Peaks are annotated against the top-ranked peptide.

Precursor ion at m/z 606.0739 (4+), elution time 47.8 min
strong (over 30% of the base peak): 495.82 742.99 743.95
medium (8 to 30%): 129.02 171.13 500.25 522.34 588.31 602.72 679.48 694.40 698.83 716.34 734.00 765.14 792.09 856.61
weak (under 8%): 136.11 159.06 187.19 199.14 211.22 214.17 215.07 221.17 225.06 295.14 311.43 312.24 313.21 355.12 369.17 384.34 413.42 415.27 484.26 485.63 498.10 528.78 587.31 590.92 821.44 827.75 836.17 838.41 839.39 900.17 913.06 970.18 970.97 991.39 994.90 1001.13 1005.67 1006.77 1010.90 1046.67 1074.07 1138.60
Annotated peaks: 159.06 y3++ | 171.13 a2 | 199.14 b2 | 295.14 b3-H2O | 313.21 b3 | 495.82 y13+++ | 694.40 y12++ | 734.00 y13-H2O++ | 742.99 y13++ | 821.44 b9-NH3 | 856.61 y7 or y16++ | 913.06 y17++ | 970.18 y18++ | 1005.67 y19++
Sequences that fit:
1. VVNVANLGAVPSSQDNVHRFAAR (confidence 0.99)
Monoisotopic mass: 2420.2673 Da
Mass error: -0.3 ppm
Matched intensity: 44%
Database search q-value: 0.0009
Species: Mus musculus
Neutral mass: 2420.266 Da

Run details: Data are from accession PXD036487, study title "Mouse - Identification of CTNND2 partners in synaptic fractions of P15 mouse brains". Sample organism: Mus musculus. Sample details: strain: Swiss; material: brain synaptic membrane fraction; time: postnatal day 15. Digest: trypsin. Recorded with HCD fragmentation (instrument: Orbitrap Fusion). Fragments were measured at unit resolution, so match them within 0.5 m/z.